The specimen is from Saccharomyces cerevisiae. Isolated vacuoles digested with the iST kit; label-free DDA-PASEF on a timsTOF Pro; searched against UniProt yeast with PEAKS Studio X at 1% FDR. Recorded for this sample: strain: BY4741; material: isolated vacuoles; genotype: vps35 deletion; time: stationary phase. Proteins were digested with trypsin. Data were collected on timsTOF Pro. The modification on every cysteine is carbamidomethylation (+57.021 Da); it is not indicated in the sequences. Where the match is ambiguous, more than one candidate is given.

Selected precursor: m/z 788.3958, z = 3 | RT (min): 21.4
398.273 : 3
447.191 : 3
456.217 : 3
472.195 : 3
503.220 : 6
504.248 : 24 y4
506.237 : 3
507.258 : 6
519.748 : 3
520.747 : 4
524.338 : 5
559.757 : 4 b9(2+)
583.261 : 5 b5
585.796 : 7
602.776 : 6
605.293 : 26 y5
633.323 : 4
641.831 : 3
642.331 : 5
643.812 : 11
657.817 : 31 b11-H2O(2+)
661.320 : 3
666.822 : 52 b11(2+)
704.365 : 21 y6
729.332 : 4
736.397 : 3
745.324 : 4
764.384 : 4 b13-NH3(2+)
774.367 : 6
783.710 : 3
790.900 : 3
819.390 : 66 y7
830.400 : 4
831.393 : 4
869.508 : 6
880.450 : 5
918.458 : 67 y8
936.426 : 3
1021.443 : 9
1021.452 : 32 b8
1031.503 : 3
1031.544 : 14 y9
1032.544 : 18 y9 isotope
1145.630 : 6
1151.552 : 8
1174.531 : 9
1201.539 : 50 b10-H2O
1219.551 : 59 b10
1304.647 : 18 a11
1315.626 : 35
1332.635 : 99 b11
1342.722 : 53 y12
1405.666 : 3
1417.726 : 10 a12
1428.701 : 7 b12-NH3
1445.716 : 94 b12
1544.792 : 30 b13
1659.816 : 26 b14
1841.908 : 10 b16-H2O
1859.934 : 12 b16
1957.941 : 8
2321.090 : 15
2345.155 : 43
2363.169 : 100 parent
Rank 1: YPQGHYFQPTLLVDVTPEMK
Certainty: 0.99
Modified residues: none; Chemical formula: C110H163N25O31S; Monoisotopic mass: 2362.1668 Da; Precursor error: -0.5 ppm; Intensity explained: 78%; Backbone bonds with an ion: 10 of 19; From protein: Putative aldehyde dehydrogenase-like protein YHR039C (MSC7, P38694); Residues: 470-489; Species: Saccharomyces cerevisiae; Residues whose order the peaks leave open: Y1-H5, Y6-Q8, P17-K20